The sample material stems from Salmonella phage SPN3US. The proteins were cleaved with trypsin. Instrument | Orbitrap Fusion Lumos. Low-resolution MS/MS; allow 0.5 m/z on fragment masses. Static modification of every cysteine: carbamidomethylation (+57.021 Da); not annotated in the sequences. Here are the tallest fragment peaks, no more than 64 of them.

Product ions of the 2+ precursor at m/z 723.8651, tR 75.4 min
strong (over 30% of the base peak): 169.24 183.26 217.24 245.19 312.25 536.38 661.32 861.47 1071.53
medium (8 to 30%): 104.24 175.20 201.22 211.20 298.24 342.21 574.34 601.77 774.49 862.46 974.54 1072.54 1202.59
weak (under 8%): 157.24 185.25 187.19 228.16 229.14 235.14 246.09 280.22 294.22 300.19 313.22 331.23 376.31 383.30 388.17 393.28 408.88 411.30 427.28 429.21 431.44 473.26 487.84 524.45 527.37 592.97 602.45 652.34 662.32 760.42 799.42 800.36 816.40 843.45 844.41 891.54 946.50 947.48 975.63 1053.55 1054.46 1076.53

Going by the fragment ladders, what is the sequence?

Since the precursor at m/z 723.8651 has charge 2+, its neutral mass is 1445.716 Da.

With water plus a proton (19.018) as the starting point, the y ladder from the C-terminus reads:
y1 175.20: +156.18 = R
y2 312.25: +137.05 = H
y3 427.28: +115.03 = D
y4 574.34: +147.06 = F
y5 661.32: +86.98 = S
y6 774.49: +113.17 = L/I
y7 861.47: +86.98 = S
y8 974.54: +113.07 = L/I
y9 1071.53: +96.99 = P
y10 1202.59: +131.06 = M
Interval from the last y ion to the full peptide (MH+): 244.13 = a mass that would fit D + E, or F + P, or L/I + M, or M(+15.99) + P

b ladder (N-terminus first), start = proton (1.007):
b2 245.19: +244.18 = a mass that would fit D + E, or F + P, or L/I + M, or M(+15.99) + P
b3 376.31: +131.12 = M
b4 473.26: +96.95 = P

Sequence with mass gaps: <244.18>MPLSLSFDHR. Each L may be isoleucine.

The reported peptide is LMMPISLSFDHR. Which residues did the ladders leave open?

The gap of 244.18 is LM, calculated 244.125.
Total: 1445.716 Da calculated, 1445.716 Da from the precursor.

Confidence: 99%
Explained peaks: 104.24 imm M, 157.24 y1-H2O+, 175.20 y1+, 217.24 a2+, 228.16 b2-NH3+, 245.19 b2+, 294.22 y2-H2O+, 312.25 y2+, 376.31 b3+, 427.28 y3+, 431.44 y7++, 473.26 b4+, 487.84 y8++, 536.38 y9++, 574.34 y4+, 601.77 y10++, 661.32 y5+, 662.32 y5+ 13C, 774.49 y6+, 843.45 y7-H2O+, 861.47 y7+, 862.46 y7+ 13C, 974.54 y8+, 975.63 y8+ 13C, 1053.55 y9-H2O+, 1071.53 y9+, 1072.54 y9+ 13C, 1202.59 y10+